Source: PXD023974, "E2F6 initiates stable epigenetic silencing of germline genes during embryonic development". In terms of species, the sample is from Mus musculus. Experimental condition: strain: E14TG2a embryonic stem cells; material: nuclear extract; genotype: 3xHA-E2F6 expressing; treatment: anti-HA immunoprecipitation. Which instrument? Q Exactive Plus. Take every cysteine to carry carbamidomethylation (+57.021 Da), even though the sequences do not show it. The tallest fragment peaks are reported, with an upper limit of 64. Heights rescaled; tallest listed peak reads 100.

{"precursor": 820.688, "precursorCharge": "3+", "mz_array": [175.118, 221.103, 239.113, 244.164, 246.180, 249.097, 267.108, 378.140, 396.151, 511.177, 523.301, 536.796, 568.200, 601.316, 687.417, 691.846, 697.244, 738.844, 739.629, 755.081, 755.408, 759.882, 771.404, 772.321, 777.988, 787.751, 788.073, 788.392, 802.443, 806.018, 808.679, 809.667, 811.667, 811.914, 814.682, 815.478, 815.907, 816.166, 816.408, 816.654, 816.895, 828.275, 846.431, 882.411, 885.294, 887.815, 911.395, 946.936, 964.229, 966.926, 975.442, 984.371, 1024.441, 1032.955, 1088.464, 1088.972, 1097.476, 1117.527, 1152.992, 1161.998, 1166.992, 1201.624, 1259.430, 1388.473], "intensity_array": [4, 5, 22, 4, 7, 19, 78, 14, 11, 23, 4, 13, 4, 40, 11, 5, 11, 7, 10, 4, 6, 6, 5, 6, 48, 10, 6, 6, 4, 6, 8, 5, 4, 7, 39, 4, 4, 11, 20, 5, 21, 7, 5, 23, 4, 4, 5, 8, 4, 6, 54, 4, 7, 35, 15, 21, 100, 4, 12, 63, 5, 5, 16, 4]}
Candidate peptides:
1) HEEDGEMGVCDEGGRDVTSRPK - confident, 99%
Chemical formula: C96H154N32O40S2
Calculated mass: 2459.0442 Da
Explained intensity: 75%
Backbone bonds with an ion: 14 of 21
Source protein: G patch domain-containing protein 4 (Gpatch4, Q3TFK5)
Protein positions: 292-313
Precursor neutral mass: 2459.042 Da
Fragment assignments: 244.164 = y2, 687.417 = y6, 802.443 = y7, 536.796 = y10(2+), 1201.624 = y11, 601.316 = y11(2+), 738.844 = y13(2+), 816.895 = y15(2+), 882.411 = y16(2+), 946.936 = y17(2+), 975.442 = y18(2+), 1032.955 = y19(2+), 1097.476 = y20(2+), 1161.998 = y21(2+), 267.108 = b2, 396.151 = b3, 511.177 = b4, 568.200 = b5, 697.244 = b6, 828.275 = b7, 885.294 = b8, 984.371 = b9, 1259.430 = b11, 1388.473 = b12, 966.926 = y18-NH3(2+), 1024.441 = y19-NH3(2+), 1088.464 = y20-H2O(2+), 1088.972 = y20-NH3(2+), 1152.992 = y21-H2O(2+), 249.097 = b2-H2O, 378.140 = b3-H2O, 239.113 = a2, 814.682 = parent-H2O(3+)